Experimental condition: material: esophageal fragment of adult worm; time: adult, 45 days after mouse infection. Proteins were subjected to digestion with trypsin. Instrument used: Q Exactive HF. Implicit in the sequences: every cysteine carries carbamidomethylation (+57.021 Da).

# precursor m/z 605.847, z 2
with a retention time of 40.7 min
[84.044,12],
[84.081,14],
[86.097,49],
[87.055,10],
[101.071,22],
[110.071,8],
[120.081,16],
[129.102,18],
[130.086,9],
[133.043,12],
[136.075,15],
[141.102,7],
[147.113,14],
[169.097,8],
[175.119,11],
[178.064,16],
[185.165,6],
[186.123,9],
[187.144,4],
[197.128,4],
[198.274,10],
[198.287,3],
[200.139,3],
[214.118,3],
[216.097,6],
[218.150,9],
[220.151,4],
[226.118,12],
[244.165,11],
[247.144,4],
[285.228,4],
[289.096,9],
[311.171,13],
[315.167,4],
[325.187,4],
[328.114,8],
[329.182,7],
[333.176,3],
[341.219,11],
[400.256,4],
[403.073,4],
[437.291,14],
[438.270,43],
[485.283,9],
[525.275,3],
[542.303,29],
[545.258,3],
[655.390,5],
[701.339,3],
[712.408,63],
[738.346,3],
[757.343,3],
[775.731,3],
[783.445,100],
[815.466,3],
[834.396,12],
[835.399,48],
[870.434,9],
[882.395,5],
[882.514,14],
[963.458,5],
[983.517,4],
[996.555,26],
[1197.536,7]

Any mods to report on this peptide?
No, nothing to report.

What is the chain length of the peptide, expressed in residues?
12 residues.

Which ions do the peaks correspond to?
175.119 y1 | 485.283 y4 | 542.303 y5 | 655.390 y6 | 712.408 y7 | 783.445 y8 | 882.514 y9 | 996.555 y10 | 329.182 b3 | 525.275 y5-NH3 | 197.128 b2-H2O | 311.171 b3-H2O | 187.144 a2 | 186.123 internal NV-CO | 214.118 internal NV | 216.097 internal TN | 315.167 internal TNV | 325.187 internal GIGP | 341.219 internal VAGI | 86.097 L/I immonium | 87.055 N immonium

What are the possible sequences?
- LTNVAGIGPVNR, very strong